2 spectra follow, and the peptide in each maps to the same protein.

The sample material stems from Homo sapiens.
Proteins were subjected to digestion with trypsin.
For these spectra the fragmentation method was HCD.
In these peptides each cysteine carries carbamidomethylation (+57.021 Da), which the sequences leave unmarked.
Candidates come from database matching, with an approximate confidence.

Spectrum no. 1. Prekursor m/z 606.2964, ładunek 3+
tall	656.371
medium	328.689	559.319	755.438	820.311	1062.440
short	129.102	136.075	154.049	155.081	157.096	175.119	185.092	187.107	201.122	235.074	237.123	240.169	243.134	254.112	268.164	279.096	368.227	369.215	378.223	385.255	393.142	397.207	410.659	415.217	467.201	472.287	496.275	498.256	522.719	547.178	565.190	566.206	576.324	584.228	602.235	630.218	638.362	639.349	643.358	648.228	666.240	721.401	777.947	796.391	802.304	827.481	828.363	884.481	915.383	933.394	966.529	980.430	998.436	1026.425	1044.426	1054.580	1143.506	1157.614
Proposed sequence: SM(ox)GTGDTPGLEVPSSPLR [confident]
Ions assigned: 656.371 [y6], 328.689 [y6(2+)], 559.319 [y5], 820.311 [b9], 755.438 [y7], 1062.440 [b11], 397.207 [internal-PGLE], 884.481 [y8], 648.228 [b7-H2O], 1044.426 [b11-H2O], 666.240 [b7], 472.287 [y4], 802.304 [b9-H2O], 933.394 [b10], 385.255 [y3], 915.383 [b10-H2O], 639.349 [y6-NH3], 235.074 [b2], 565.190 [b6], 175.119 [y1], 638.362 [y6-H2O], 368.227 [y3-NH3], 185.092 [internal-PS], 243.134 [internal-LE], 496.275 [internal-PGLEV], 268.164 [internal-PGL], 155.081 [internal-PG], 547.178 [b6-H2O], 998.436 [b11-CH4SO], 378.223 [y7(2+)], 1054.580 [y10], 576.324 [y11(2+)], 393.142 [b4], 602.235 [b7-CH4SO], 369.215 [y7-H2O(2+)], 157.096 [internal-PS-CO], 1143.506 [b12-H2O]

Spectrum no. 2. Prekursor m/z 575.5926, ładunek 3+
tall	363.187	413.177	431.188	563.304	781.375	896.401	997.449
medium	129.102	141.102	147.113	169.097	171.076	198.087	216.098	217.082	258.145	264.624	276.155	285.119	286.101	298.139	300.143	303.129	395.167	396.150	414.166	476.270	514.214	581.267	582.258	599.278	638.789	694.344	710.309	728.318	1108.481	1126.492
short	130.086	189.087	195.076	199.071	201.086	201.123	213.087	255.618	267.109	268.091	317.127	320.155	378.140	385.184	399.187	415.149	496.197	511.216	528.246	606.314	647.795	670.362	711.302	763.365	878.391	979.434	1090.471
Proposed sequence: QSSQPAETDSMSLSEK [confident]
Ions assigned: 431.188 [b4], 413.177 [b4-H2O], 563.304 [y5], 781.375 [y7], 896.401 [y8], 997.449 [y9], 363.187 [y3], 1126.492 [y10], 694.344 [y6], 216.098 [b2], 298.139 [internal-PAE], 1108.481 [y10-H2O], 414.166 [b4-NH3], 638.789 [y12-H2O(2+)], 476.270 [y4], 599.278 [b6], 581.267 [b6-H2O], 217.082 [internal-TD], 198.087 [b2-H2O], 285.119 [b3-H2O], 303.129 [b3], 728.318 [b7], 169.097 [internal-PA], 147.113 [y1], 514.214 [internal-PAETD], 710.309 [b7-H2O], 129.102 [y1-H2O], 276.155 [y2], 258.145 [y2-H2O], 141.102 [internal-PA-CO], 286.101 [b3-NH3], 979.434 [y9-H2O], 399.187 [internal-PAET], 528.246 [b5], 199.071 [b2-NH3], 201.086 [internal-AE], 189.087 [internal-TD-CO], 763.365 [y7-H2O], 647.795 [y12(2+)], 878.391 [y8-H2O], 130.086 [y1-NH3], 201.123 [internal-SL], 511.216 [b5-NH3]

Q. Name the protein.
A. Zinc finger C3HC-type protein 1 (ZC3HC1, Q86WB0).

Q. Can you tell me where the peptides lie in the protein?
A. SMGTGDTPGLEVPSSPLR (381-398), QSSQPAETDSMSLSEK (470-485).

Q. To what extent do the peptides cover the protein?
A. Coverage by residue: 34 of 502 (7%).